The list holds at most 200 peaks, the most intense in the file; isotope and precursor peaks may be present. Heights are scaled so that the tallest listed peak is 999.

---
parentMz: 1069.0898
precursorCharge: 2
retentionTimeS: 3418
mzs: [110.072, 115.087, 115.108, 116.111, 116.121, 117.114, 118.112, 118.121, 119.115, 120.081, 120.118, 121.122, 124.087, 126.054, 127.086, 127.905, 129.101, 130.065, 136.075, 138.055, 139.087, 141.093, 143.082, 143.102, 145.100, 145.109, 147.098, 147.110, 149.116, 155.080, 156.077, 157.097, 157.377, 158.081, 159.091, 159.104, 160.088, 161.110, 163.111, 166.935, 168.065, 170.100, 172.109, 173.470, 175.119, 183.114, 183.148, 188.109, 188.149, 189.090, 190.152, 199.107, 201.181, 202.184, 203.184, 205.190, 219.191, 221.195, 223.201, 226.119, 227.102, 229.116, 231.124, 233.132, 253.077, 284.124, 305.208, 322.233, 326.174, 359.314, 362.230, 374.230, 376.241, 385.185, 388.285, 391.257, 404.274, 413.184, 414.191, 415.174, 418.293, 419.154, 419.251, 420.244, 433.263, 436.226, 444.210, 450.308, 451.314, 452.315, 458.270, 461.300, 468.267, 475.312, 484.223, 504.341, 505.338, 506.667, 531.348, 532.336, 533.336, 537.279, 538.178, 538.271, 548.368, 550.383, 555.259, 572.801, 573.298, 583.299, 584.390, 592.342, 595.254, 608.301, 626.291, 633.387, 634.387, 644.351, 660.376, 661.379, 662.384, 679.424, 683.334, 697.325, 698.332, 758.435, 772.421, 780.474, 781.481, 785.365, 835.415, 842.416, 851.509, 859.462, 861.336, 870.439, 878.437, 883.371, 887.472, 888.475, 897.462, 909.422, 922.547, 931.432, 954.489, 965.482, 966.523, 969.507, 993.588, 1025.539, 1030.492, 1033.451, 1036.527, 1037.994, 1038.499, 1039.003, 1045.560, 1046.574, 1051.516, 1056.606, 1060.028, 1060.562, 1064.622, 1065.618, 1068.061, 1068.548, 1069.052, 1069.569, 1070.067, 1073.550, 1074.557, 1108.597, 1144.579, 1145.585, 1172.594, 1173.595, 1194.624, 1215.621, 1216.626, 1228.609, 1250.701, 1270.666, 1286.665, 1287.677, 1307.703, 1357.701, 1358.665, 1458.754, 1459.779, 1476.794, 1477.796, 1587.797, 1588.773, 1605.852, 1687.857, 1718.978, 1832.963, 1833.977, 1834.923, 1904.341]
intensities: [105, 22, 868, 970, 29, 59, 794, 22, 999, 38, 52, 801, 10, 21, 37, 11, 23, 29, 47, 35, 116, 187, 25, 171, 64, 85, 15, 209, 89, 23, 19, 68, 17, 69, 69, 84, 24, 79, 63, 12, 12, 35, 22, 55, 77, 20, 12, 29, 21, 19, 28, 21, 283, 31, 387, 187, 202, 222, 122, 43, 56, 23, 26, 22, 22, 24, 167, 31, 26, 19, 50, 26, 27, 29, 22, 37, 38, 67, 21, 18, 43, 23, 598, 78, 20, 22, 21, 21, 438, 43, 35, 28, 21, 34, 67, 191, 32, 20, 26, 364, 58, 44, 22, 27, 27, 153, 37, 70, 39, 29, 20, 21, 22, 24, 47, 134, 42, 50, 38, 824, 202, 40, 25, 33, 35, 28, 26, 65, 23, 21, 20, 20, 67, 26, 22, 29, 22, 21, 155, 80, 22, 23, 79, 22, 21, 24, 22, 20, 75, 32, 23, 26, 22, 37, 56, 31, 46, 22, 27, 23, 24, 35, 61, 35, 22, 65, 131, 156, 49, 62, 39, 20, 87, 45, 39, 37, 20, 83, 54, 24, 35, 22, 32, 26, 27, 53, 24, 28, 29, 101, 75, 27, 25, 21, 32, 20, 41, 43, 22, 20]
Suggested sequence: [iTRAQ8plex]-NLEPEWAAAATEVK[iTRAQ8plex], probability 0.99
Molecular formula: C82[13C]14H153N23[15N]2O29
Calculated mass: 2136.1676 Da
Precursor mass error: -1.2 ppm
Share of listed intensity explained: 59%
Bond coverage: 13 of 13
Measured neutral mass: 2136.165 Da
Fragment assignments:
115.09,int(AA-CO)
115.11,tag reporter
116.11,tag reporter
116.12,tag reporter
117.11,tag reporter
118.11,tag reporter
118.12,tag reporter
119.12,tag reporter
120.12,tag reporter
121.12,tag reporter
143.08,int(AA)
159.09,Imm-W
199.11,int(EP-CO)
227.10,int(EP)
229.12,int(EV)
391.26,a1
419.25,b1
451.31,y1
452.32,y1 M+1
504.34,a2
532.34,b2
533.34,b2 M+1
550.38,y2
626.29,int(PEWAAA)
633.39,a3
634.39,a3 M+1
644.35,b3-NH3
661.38,b3
662.38,b3 M+1
679.42,y3
758.44,b4
780.47,y4
781.48,y4 M+1
851.51,y5
870.44,b5-NH3
887.47,b5
888.48,b5 M+1
922.55,y6
993.59,y7
1045.56,a6
1060.56,precursor-NH3++
1064.62,y8
1065.62,y8 M+1
1073.55,b6
1074.56,b6 M+1
1144.58,b7
1145.59,b7 M+1
1215.62,b8
1216.63,b8 M+1
1250.70,y9
1286.67,b9
1287.68,b9 M+1
1357.70,b10
1458.75,b11
1459.78,y11-NH3
1476.79,y11
1477.80,y11 M+1
1587.80,b12
1605.85,y12

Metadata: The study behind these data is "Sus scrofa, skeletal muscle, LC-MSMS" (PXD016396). The analysed material came from Sus scrofa domesticus. Muscle lysed in SDS/urea buffer with PMSF, reduced with TCEP, alkylated with iodoacetamide, trypsin digested, iTRAQ 8-plex labelled, pooled and fractionated; nano-LC-MS/MS on an Orbitrap instrument. Recorded for this sample: run type: fraction series; strain: Duroc x Landrace x Large White crossbred; material: longissimus dorsi skeletal muscle; multiplexed diets: control (1.31% lysine), lysine deficiency (0.83% lysine), lysine rescue, pooled reference; fraction: 10. Peptides were generated by digestion with trypsin. Spectra were recorded on Orbitrap Fusion using HCD fragmentation.